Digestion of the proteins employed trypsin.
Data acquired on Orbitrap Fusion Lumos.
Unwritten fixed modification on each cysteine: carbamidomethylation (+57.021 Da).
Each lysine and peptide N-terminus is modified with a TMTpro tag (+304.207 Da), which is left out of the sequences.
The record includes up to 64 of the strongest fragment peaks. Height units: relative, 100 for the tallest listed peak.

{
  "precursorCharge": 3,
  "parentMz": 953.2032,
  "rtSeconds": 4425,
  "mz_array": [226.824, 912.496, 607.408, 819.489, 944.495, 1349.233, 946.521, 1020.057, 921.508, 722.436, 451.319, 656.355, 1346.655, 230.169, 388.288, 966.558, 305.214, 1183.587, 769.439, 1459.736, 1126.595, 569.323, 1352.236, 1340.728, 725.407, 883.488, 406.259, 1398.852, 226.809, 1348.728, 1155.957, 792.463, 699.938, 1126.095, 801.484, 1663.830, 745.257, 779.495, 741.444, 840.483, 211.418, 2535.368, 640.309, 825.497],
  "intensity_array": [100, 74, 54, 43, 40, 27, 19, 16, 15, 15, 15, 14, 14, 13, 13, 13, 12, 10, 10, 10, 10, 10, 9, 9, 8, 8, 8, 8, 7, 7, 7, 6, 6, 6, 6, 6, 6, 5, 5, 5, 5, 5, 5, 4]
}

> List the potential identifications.
TYSINEGNYIKFPN[Deamidated]GVK
Match confidence: confident

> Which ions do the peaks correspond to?
whole tag at 305.21, b1 at 406.26, y1 at 451.32, b2 at 569.32, y3 at 607.41, b3 at 656.36, y7++ at 699.94, y4 at 722.44, a4 at 741.44, b4 at 769.44, y5 at 819.49, b5 at 883.49, b11++ at 946.52, y6 at 966.56, b12++ at 1020.06, b14++ at 1126.10, b14++ isotope at 1126.60, b8 at 1183.59, b9 at 1346.66, y7 at 1398.85, b10 at 1459.74

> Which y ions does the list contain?
y1, y3, y4, y5, y6 and y7.

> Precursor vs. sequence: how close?
The calculated m/z equals 953.2021; accordingly, the error equals +1.2 ppm.

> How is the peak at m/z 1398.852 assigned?
Ion y7 is the peak at m/z 1398.852: the last 7 residues (KFPNGVK), charge 1+.